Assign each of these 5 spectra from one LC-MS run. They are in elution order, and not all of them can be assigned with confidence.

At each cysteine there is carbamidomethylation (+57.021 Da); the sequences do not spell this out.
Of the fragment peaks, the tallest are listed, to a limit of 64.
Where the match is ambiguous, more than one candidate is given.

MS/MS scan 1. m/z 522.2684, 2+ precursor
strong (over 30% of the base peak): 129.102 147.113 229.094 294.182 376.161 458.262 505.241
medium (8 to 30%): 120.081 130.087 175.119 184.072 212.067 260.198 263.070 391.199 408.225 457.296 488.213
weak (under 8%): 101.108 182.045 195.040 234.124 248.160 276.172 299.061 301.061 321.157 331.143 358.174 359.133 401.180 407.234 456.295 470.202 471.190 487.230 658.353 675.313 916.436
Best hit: none found
Precursor neutral mass: 1042.522 Da

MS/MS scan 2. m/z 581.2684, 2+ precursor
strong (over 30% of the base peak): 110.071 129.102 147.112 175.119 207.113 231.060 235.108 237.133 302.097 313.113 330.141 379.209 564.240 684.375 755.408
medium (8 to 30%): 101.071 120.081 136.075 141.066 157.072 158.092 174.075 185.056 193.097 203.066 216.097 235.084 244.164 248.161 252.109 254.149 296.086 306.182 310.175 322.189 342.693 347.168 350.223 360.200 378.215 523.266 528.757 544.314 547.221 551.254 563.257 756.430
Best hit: unassigned
Precursor neutral mass: 1160.522 Da

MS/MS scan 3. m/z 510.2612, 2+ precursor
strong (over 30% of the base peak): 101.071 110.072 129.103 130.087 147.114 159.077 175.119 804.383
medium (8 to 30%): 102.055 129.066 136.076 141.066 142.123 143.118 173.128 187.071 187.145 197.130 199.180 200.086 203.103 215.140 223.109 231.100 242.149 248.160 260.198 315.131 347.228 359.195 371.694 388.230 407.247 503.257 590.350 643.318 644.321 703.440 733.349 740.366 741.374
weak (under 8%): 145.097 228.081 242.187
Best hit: no confident match
Precursor neutral mass: 1018.508 Da

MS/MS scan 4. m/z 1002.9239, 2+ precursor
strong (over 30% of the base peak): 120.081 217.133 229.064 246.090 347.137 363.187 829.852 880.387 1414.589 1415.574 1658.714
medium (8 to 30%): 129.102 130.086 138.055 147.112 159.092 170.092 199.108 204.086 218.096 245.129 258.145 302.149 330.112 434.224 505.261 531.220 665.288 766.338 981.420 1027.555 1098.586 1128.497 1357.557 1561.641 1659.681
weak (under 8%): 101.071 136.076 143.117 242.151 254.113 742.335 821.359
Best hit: unidentified
Precursor neutral mass: 2003.833 Da

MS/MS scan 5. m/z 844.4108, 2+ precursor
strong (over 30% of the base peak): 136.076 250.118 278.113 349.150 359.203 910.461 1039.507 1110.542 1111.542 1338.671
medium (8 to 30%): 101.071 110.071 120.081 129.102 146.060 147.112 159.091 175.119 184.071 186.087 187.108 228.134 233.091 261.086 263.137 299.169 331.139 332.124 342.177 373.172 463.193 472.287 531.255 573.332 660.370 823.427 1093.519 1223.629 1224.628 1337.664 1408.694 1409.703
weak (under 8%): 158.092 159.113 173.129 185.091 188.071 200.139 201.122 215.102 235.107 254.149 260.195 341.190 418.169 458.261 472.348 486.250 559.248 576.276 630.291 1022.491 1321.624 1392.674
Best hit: unknown
Precursor neutral mass: 1686.807 Da

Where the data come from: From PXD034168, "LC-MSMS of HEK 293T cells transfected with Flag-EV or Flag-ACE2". The sample under study is from Homo sapiens. Conditions of this sample: strain: HEK293T; material: cell lysate; genotype: Flag-ACE2 overexpression; treatment: bait: Flag-ACE2; extract: anti-FLAG M2 immunoprecipitation, whole gel lane. Proteins were subjected to digestion with trypsin. Acquisition: HCD on Q Exactive HF.